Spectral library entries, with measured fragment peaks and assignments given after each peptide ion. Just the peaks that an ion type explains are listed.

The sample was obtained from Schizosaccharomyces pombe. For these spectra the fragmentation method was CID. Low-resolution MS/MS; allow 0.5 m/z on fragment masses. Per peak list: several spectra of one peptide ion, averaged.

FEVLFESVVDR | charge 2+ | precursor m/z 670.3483
  249.10   12 (a2)
  277.10   31 (b2)
  376.00   33 (b3)
  489.10   22 (b4)
  532.40   8 (y9(2+))
  575.40   43 (y5)
  636.40   20 (b5)
  661.10   84 (precursor-H2O(2+))
  704.40   70 (y6)
  765.40   17 (b6)
  851.40   100 (y7)
  852.60   38 (y7 isotope)
  933.50   16 (b8-H2O)
  951.40   17 (b8)
  964.40   81 (y8)
  965.50   16 (y8 isotope)
  1063.50   61 (y9)
  1064.40   15 (y9 isotope)
Estimated confidence: very strong, 99%

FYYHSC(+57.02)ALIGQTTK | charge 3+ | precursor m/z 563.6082
  311.30   4 (b2)
  324.20   10 (y6(2+))
  465.40   11 (b7(2+))
  521.90   53 (b8(2+))
  534.30   100 (y5)
  535.40   20 (y5 isotope)
  578.40   29 (b9(2+))
  608.60   13 (y11(2+))
  647.40   67 (y6)
  648.40   19 (y6 isotope)
  690.10   34 (y12(2+))
  760.40   9 (y7)
  761.50   3 (y7 isotope)
  831.50   4 (y8)
  858.30   3 (b6)
  929.40   14 (b7)
  930.40   6 (b7 isotope)
  1042.40   27 (b8)
  1043.50   10 (b8 isotope)
Estimated confidence: very strong, 99%